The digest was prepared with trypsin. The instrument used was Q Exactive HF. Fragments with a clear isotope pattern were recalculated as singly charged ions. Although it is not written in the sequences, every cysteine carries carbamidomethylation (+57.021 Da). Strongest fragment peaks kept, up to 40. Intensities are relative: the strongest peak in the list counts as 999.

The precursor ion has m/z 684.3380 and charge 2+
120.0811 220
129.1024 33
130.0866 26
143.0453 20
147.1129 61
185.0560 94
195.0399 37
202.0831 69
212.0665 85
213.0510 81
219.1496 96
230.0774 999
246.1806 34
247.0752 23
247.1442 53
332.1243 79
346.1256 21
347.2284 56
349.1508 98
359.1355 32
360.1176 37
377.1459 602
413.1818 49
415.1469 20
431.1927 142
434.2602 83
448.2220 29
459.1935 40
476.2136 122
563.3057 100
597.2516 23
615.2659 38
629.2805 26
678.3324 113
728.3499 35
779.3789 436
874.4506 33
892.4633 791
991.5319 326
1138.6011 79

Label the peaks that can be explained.
- 147.1129: y1
- 246.1806: y2
- 347.2284: y3
- 434.2602: y4
- 563.3057: y5
- 678.3324: y6
- 779.3789: y7
- 892.4633: y8
- 991.5319: y9
- 1138.6011: y10
- 230.0774: b2
- 377.1459: b3
- 476.2136: b4
- 129.1024: y1-H2O
- 130.0866: y1-NH3
- 874.4506: y8-H2O
- 212.0665: b2-H2O
- 213.0510: b2-NH3
- 359.1355: b3-H2O
- 360.1176: b3-NH3
- 202.0831: a2
- 349.1508: a3
- 448.2220: a4
- 219.1496: int(FV-CO)
- 247.1442: int(FV)
- 346.1256: int(TDE)
- 120.0811: Imm-F

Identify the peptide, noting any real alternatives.
DNFVITDESTVK
Match confidence: near certain
Alternatives: none

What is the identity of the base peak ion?
At m/z 230.0774 the ion is b2, which denotes the first 2 residues (DN), charge 1+.